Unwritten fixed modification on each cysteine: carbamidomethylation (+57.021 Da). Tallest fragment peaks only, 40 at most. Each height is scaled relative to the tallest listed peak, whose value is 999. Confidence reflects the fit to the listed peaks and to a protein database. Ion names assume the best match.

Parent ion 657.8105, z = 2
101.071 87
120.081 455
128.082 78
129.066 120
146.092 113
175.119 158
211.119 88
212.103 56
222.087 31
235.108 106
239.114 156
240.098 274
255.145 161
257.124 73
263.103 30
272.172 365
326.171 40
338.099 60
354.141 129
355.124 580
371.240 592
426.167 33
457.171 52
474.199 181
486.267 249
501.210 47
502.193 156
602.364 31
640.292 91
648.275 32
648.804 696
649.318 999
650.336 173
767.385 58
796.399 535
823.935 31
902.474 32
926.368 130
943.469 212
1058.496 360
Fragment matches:
m/z 101.071: a1
m/z 120.081: F immonium
m/z 175.119: y1
m/z 235.108: internal DF-CO
m/z 239.114: b2-H2O
m/z 240.098: b2-NH3
m/z 255.145: y2-NH3
m/z 257.124: b2
m/z 263.103: internal DF
m/z 272.172: y2
m/z 354.141: b3-H2O
m/z 355.124: b3-NH3
m/z 371.240: y3
m/z 426.167: internal FYD
m/z 486.267: y4
m/z 501.210: b4-H2O
m/z 502.193: b4-NH3
m/z 648.275: b5-H2O
m/z 648.804: parent-H2O^2
m/z 796.399: y6
m/z 926.368: b7-H2O
m/z 943.469: y7
m/z 1058.496: y8
Proposed peptide: QQDFFYDVPR (99%)
Molecular formula: C61H83N15O18
Calculated monoisotopic mass: 1313.6041 Da
Share of listed intensity explained: 72%
Backbone bonds with an ion: 7 of 9
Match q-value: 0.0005
From protein: CYTH domain protein (C7S16_3599, A0AAW9CYT1)
Position in protein: 34-43
Protein's organism: Burkholderia thailandensis
Precursor neutral mass: 1313.606 Da

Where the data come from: The study covers Homo sapiens and Burkholderia thailandensis. Sample details: extract: total lysate (input); fraction: gel band 9. Peptides were produced with trypsin as the protease. The experiment used Q Exactive as its mass spectrometer.